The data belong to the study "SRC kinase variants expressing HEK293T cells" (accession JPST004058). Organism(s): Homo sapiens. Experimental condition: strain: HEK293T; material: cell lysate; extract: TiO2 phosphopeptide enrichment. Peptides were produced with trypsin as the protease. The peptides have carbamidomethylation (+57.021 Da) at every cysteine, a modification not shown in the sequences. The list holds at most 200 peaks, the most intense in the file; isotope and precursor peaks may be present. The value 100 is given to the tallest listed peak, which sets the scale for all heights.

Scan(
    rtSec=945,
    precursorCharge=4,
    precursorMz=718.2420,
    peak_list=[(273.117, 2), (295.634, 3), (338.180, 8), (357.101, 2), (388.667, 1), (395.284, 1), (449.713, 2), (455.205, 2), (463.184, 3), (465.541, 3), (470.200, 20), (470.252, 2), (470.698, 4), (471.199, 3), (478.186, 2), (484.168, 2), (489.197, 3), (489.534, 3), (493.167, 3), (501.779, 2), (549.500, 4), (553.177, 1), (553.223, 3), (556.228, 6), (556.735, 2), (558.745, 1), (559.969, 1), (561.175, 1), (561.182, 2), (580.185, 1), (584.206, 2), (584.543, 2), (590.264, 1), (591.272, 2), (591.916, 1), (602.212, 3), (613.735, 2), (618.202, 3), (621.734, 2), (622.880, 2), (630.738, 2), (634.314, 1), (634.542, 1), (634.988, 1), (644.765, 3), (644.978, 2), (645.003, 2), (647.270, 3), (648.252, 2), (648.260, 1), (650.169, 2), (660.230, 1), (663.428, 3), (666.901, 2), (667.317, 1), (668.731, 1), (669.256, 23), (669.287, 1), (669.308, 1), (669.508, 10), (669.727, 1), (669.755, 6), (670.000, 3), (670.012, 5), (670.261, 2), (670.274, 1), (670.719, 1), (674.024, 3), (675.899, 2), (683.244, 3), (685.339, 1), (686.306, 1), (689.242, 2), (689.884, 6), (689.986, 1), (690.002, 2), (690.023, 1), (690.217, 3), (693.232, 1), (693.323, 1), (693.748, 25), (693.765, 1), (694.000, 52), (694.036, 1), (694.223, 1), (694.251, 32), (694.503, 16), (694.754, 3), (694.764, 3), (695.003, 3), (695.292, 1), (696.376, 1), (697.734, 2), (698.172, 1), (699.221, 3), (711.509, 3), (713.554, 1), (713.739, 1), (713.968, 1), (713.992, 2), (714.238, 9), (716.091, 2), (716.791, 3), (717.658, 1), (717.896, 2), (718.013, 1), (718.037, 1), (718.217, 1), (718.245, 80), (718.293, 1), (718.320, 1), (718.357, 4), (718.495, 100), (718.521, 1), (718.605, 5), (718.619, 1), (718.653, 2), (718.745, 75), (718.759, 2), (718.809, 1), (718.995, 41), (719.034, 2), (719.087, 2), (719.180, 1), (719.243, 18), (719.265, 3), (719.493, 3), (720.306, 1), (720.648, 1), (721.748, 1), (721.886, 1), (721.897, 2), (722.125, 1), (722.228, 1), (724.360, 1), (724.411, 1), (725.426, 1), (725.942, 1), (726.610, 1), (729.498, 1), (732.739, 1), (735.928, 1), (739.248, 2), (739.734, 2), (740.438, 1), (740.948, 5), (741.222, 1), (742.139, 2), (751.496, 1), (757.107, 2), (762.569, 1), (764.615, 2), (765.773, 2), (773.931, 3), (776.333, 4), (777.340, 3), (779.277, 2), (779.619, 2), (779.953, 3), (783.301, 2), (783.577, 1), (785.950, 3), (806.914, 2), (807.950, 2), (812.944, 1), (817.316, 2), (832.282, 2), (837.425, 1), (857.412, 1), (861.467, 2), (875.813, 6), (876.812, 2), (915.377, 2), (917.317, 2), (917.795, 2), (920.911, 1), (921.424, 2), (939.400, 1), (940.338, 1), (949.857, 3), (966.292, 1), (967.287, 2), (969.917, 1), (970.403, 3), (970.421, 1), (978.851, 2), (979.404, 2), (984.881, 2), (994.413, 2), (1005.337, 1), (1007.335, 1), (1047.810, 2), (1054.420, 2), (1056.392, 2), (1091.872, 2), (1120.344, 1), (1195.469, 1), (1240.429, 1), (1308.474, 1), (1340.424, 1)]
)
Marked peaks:
295.634	y4^2
338.180	y2
388.667	y6^2
455.205	b4-H3PO4
463.184	b7^2
470.200	y7^2
470.698	y7^2 iso1
471.199	y7^2 iso2
493.167	b11^3
553.177	b4
556.228	y9^2
556.735	y9^2 iso1
590.264	y4
613.735	y10^2
621.734	b10-H3PO4^2
648.252	y11-H3PO4^2
670.719	b10^2
693.748	precursor-H3PO4^4
694.000	precursor-H3PO4^4 iso1
694.251	precursor-H3PO4^4 iso2
694.503	precursor-H3PO4^4 iso3
713.739	precursor-H2O^4
713.992	precursor-NH3^4
718.245	precursor^4
739.248	b11^2
765.773	y12^2
776.333	y6
777.340	y6 iso1
779.277	b6-NH3
939.400	y7
966.292	b15^2
1047.810	b16^2
1054.420	y8
1091.872	b18-H3PO4^2
1340.424	b10
Possible peptides:
1) RNS(+79.97)DRSEDGY(+79.97)HS(+79.97)DGDYGEHDYR	uncertain
2) RNSDRS(+79.97)EDGY(+79.97)HS(+79.97)DGDYGEHDYR	outside chance
3) RNS(+79.97)DRS(+79.97)EDGYHS(+79.97)DGDYGEHDYR	outside chance
Protein: RNA-binding protein 5 (RBM5, P52756)
Location: 67-88
Species: Homo sapiens